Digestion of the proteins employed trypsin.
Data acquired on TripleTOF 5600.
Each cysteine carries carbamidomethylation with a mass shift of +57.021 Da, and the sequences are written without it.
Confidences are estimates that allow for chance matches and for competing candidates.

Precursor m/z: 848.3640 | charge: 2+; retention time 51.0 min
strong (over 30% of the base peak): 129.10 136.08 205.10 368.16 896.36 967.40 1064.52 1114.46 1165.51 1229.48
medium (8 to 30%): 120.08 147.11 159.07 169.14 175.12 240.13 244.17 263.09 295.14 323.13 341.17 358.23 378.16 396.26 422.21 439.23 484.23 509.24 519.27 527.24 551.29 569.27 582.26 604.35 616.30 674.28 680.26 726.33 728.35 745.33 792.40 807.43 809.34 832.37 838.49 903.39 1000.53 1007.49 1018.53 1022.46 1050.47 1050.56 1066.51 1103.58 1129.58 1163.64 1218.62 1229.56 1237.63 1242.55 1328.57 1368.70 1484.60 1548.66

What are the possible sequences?
FGYVDFASEEEM(+15.99)QK - 99%

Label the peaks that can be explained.
y1 at 147.11 | y3 at 422.21 | y6 at 809.34 | y7 at 896.36 | y8 at 967.40 | y9 at 1114.46 | y10 at 1229.48 | y11 at 1328.57 | y13 at 1548.66 | b2 at 205.10 | b3 at 368.16 | b5 at 582.26 | y5-CH4SO at 616.30 | y7-CH4SO at 832.37 | y9-CH4SO at 1050.47 | y10-CH4SO at 1165.51 | internal YVD at 378.16 | immonium F at 120.08 | immonium Y at 136.08

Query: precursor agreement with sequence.
A theoretical m/z of 848.3640 puts the error at 0.0 ppm.

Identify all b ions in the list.
b2, b3 and b5.

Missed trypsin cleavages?
There are none.